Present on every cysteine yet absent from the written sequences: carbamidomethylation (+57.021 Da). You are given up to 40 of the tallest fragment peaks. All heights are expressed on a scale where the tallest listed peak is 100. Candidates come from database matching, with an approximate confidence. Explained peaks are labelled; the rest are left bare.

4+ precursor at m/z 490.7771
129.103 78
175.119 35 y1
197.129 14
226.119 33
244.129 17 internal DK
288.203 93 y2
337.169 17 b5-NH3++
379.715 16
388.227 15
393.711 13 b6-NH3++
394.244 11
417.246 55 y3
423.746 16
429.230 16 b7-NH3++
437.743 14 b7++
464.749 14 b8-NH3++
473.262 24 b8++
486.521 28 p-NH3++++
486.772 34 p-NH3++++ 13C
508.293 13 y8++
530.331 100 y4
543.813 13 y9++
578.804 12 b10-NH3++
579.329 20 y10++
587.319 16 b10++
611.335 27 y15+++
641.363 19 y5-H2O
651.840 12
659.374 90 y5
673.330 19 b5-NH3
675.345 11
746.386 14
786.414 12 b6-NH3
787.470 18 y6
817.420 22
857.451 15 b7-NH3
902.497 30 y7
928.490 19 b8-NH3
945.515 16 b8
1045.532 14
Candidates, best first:
1. KFREELAALDKEIEIR - 99%
PTMs: none
Formula: C87H146N24O27
Error: +0.2 ppm
Explained intensity: 76%
Source protein: Polyunsaturated fatty acid lipoxygenase ALOX15 (ALOX15, P16050)
Location: 625-640
Taxon: Homo sapiens

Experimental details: In terms of species, the sample is from Homo sapiens. Digested with trypsin. Fragmented by HCD.